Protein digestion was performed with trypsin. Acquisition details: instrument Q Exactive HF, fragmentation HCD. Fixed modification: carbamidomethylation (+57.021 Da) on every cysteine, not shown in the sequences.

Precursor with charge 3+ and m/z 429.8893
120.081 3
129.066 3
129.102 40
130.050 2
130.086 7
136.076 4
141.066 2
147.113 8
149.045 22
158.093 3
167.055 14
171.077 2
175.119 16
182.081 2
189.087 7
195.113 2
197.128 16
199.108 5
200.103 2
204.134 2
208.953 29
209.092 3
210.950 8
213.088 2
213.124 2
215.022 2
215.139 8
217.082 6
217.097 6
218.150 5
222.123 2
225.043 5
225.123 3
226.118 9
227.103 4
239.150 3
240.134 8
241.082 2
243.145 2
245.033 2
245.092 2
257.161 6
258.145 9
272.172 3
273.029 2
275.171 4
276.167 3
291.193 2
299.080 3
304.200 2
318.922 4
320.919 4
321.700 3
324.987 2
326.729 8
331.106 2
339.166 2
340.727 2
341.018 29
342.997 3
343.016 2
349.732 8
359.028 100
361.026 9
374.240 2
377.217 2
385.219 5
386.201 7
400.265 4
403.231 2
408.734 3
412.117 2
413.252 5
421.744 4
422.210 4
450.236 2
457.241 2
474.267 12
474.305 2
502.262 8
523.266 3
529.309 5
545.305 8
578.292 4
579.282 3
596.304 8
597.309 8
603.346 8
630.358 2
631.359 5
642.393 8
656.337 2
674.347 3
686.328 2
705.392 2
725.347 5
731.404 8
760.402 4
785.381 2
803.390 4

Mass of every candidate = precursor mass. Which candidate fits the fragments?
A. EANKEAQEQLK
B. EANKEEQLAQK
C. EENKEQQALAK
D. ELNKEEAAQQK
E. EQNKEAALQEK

Answer: D (ELNKEEAAQQK). Series b and y, matched ions: 1 for A, 2 for B, 2 for C, 8 for D and 1 for E.

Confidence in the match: 0.99
Fragment matches:
y1-H2O	129.102
y4	474.267
y2-NH3	258.145
y1	147.113
y5	545.305
a2	215.139
b5-H2O	596.304
y1-NH3	130.086
y3-NH3	386.201
y2-H2O	257.161
b6-H2O	725.347
y3-H2O	385.219
y2	275.171
y7	803.390
y9^2	523.266
y6	674.347
b2-H2O	225.123
y6-H2O	656.337
y3	403.231
b3-H2O	339.166
y7-H2O	785.381
y4-NH3	457.241